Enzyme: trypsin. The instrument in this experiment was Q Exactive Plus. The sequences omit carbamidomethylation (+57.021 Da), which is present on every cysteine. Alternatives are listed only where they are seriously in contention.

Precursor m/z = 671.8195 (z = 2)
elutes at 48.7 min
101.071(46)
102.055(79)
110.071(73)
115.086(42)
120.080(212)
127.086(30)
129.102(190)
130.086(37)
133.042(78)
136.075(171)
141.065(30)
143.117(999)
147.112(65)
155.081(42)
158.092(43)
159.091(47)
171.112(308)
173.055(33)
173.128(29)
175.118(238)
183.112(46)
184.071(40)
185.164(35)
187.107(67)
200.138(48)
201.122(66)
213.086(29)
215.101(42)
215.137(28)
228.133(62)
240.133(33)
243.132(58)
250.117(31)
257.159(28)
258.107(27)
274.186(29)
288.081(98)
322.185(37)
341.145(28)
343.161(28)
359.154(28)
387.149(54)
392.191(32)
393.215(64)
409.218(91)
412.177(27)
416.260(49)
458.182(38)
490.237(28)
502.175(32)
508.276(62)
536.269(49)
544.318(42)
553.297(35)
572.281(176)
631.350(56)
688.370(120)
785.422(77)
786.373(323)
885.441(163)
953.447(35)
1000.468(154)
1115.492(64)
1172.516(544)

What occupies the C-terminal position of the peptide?
Arginine (R).

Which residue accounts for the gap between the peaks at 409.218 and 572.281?
That is a gap of 163.063, so it matches tyrosine (Y) (residue mass 163.063).

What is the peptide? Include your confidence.
AVGDDVDVYSFR
Estimated confidence: 99%

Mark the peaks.
imm F = 120.080 | imm Y = 136.075 | a2 = 143.117 | y1-NH3 = 158.092 | b2 = 171.112 | GD internal = 173.055 | y1 = 175.118 | DV-CO internal = 187.107 | a3 = 200.138 | DV internal = 215.101 | b3 = 228.133 | GDD internal = 288.081 | y2 = 322.185 | b4 = 343.161 | VGDD internal = 387.149 | y3-NH3 = 392.191 | y3 = 409.218 | b5 = 458.182 | y4 = 572.281 | y6 = 786.373 | y7 = 885.441 | y8 = 1000.468 | y9 = 1115.492 | y10 = 1172.516